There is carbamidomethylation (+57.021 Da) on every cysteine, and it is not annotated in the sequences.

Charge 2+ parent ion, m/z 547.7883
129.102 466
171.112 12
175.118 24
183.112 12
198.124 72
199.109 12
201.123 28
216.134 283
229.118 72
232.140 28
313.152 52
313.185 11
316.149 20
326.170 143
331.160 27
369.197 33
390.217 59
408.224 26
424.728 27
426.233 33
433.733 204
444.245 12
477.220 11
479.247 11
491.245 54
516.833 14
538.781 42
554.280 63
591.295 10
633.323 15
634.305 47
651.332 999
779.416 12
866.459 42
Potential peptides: {"LDSKPGQHGR": "high"}
Monoisotopic mass: 1093.5629 Da; Precursor error: -0.7 ppm; Share of listed intensity explained: 81%; Protein's organism: Burkholderia thailandensis; Stretches of unproven order: G6-Q7
Assignments: {"y1+": 175.118, "int SK-H2O": 198.124, "a2+": 201.123, "int SK": 216.134, "b2+": 229.118, "y2+": 232.140, "int DSK-H2O": 313.152, "int SKP": 313.185, "b3+": 316.149, "y6++": 326.170, "int DSK": 331.160, "y3+": 369.197, "y7++": 390.217, "y8-H2O++": 424.728, "b4-H2O+": 426.233, "y8++": 433.733, "b4+": 444.245, "int PGQHG": 477.220, "y4-H2O+": 479.247, "y9++": 491.245, "parent-H2O++": 538.781, "y5+": 554.280, "y6-NH3+": 634.305, "y6+": 651.332, "y8+": 866.459}

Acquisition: The study covers Homo sapiens and Burkholderia thailandensis. Conditions of this sample: extract: total lysate (input); fraction: gel band 9. The protease used was trypsin. Mass spectrometer used: Q Exactive.